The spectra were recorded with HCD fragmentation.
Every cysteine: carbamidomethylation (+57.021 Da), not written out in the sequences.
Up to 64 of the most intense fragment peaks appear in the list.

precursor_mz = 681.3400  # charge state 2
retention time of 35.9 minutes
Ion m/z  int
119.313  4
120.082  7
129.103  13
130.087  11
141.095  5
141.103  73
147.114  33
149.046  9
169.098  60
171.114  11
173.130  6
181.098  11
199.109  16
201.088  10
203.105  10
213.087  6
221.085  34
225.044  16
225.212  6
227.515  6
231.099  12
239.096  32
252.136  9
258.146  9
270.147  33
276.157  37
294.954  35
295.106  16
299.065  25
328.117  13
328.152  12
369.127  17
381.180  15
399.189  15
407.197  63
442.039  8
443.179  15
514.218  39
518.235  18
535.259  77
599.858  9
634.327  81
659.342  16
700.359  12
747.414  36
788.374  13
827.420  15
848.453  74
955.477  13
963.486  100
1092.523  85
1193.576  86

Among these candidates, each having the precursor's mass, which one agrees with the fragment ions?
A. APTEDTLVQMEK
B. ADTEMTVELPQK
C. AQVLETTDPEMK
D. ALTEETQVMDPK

Option A: APTEDTLVQMEK. Matching b and y ions: 16 for A, 1 for B, 3 for C and 1 for D.

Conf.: 99%
Identified fragments: 963.49 y8 | 1193.58 y10 | 1092.52 y9 | 634.33 y5 | 535.26 y4 | 848.45 y7 | 141.10 a2 | 407.20 y3 | 169.10 b2 | 514.22 b5 | 276.16 y2 | 747.41 y6 | 270.15 b3 | 147.11 y1 | 518.24 y4-NH3 | 199.11 internal-PT | 443.18 internal-PTED | 399.19 b4 | 381.18 b4-H2O | 827.42 b8 | 129.10 y1-H2O | 955.48 b9 | 231.10 internal-TE | 328.15 internal-PTE | 181.10 internal-PT-H2O | 171.11 internal-PT-CO | 130.09 y1-NH3 | 203.11 internal-TE-CO | 258.15 y2-H2O | 252.14 b3-H2O | 213.09 internal-TE-H2O